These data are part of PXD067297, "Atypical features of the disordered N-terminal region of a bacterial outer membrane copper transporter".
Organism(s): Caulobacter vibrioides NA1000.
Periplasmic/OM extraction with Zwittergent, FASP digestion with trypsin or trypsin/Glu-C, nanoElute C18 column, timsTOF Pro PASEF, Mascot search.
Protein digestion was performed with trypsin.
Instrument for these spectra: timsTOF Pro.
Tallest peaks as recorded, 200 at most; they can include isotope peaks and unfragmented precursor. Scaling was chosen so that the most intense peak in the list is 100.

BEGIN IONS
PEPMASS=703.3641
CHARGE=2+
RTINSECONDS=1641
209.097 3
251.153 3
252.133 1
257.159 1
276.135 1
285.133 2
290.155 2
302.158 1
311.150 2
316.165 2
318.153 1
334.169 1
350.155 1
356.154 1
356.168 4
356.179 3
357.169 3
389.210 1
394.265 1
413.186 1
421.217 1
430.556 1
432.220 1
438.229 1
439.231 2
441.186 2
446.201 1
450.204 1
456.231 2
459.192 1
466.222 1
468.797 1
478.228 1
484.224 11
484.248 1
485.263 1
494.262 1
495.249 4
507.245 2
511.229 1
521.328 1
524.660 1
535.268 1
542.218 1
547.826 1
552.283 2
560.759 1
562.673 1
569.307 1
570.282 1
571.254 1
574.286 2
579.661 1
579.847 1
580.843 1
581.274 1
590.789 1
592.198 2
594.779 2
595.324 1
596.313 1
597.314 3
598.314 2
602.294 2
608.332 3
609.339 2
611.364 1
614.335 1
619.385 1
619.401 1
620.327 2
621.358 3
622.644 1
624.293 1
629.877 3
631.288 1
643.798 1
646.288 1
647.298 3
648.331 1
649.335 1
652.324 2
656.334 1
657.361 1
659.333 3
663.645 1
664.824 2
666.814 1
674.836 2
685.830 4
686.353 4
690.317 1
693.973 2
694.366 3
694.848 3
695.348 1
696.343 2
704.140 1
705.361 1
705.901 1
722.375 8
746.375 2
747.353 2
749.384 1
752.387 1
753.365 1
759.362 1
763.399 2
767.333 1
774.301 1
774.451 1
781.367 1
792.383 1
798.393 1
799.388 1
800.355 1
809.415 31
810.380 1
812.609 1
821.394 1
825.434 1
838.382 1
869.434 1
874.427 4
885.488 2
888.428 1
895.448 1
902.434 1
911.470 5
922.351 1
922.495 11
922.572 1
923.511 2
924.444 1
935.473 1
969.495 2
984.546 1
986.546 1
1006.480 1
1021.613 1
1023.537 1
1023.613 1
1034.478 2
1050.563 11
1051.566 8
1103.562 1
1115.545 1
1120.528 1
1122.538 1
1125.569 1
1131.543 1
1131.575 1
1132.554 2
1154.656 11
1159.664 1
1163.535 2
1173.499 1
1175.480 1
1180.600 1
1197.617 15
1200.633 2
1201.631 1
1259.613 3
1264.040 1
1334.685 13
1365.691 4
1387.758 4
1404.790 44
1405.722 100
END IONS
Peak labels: 438.23 is y3 +YQK, 495.25 is y4 +G, 608.33 is y5 +L, 722.38 is y6 +N, 809.42 is y7 +S, 922.50 is y8 +I, 1050.56 is y9 +Q, 1197.62 is y10 +F, 1334.69 is y11 +H, 356.17 is b3 +AHF, 484.22 is b4 +Q, 597.31 is b5 +I, 798.39 is b7 +SN, 911.47 is b8 +L, 456.23 is b8 2+, 1131.54 is b10 +GY, 1259.61 is b11 +Q, 257.16 is y2-H2O, 478.23 is y4-NH3, 705.36 is y6-NH3, 792.38 is y7-NH3, 1180.60 is y10-NH3, 590.79 is y10-NH3 2+, 659.33 is y11-NH3 2+, 466.22 is b4-H2O, 334.17 is b6-NH3 2+, 781.37 is b7-NH3, 1103.56 is a10, 694.37 is precursor-H2O 2+, 694.85 is precursor-NH3 2+, 1405.72 is precursor, 609.34 is y5 M+1, 695.35 is precursor-NH3 2+ M+1, 1051.57 is y9 M+1
Proposed sequence: AHFQISNLGYQK (confidence 0.99)
PTMs: none
Calculated mass: 1404.7150 Da
Share of listed intensity explained: 51%
Backbone bonds with an ion: 11 of 11
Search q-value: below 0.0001
Protein match: TonB-dependent receptor (CCNA_00615, A0A0H3C5V2)
Residues: 798-809
Observed mass: 1404.714 Da
Specificity: one end was not made by the enzyme